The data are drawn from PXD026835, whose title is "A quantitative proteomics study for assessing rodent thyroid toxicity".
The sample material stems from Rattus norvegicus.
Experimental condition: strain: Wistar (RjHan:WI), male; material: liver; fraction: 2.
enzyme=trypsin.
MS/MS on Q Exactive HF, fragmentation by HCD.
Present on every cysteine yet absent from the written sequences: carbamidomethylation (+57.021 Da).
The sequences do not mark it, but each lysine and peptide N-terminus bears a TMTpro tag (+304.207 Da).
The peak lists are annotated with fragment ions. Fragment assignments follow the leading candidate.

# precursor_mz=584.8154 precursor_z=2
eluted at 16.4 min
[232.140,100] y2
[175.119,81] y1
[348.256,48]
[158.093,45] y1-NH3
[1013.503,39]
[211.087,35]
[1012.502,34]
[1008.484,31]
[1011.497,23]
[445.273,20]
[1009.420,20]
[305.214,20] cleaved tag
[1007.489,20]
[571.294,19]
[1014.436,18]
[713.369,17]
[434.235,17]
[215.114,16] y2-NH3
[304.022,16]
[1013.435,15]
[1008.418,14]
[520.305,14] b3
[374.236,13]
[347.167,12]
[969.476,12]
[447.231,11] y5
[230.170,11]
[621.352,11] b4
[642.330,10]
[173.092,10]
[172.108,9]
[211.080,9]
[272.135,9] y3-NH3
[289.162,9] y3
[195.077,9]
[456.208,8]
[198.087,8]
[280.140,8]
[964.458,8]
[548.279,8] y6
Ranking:
1) SGATTGTGGR - 99%
Molecular formula: C40[13C]7H82N14[15N]2O18 | Theoretical neutral mass: 1167.6169 Da | Mass error: -0.5 ppm | Bond coverage: 6 of 9 | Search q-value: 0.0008 | From protein: Phosphoribosylformylglycinamidine synthase (Pfas, D4AB17) | Species: Rattus norvegicus | Measured neutral mass: 1167.616 Da | Cleavage: one end was not made by the enzyme | Stretches of unproven order: S1-A3, G6-T7